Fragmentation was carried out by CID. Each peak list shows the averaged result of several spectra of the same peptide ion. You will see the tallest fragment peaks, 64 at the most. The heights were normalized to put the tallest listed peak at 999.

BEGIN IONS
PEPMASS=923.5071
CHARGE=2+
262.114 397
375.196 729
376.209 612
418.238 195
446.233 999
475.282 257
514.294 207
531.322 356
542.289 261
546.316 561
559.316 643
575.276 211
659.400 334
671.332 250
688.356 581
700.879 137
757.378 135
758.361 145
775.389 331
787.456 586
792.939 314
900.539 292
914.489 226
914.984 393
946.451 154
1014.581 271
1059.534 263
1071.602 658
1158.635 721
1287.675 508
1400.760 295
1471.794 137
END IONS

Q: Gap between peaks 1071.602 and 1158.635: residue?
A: The distance between the peaks is 87.033, which fits the residue mass of serine (S), 87.032.

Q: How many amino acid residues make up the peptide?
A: It contains 18 residues.

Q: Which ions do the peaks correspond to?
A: {"262.114": "b2", "375.196": "b3", "376.209": "y4", "418.238": "a4", "446.233": "b4", "475.282": "y5", "531.322": "a5", "542.289": "b5-NH3", "546.316": "y6", "559.316": "b5", "659.400": "y7", "671.332": "b6-NH3", "688.356": "b6", "700.879": "y14^2", "757.378": "b7-H2O", "758.361": "b7-NH3", "775.389": "b7", "787.456": "y8", "792.939": "y16^2", "900.539": "y9", "914.489": "precursor-H2O^2", "914.984": "precursor-NH3^2", "946.451": "b9", "1014.581": "y10", "1059.534": "b10", "1071.602": "y11", "1158.635": "y12", "1287.675": "y13", "1400.760": "y14", "1471.794": "y15"}

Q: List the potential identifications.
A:
- FNLALESGNIQIAVASAK, 0.99

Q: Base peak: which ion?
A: The ion b4 gives the peak at m/z 446.233; it corresponds to the first 4 residues (FNLA), charge 1+.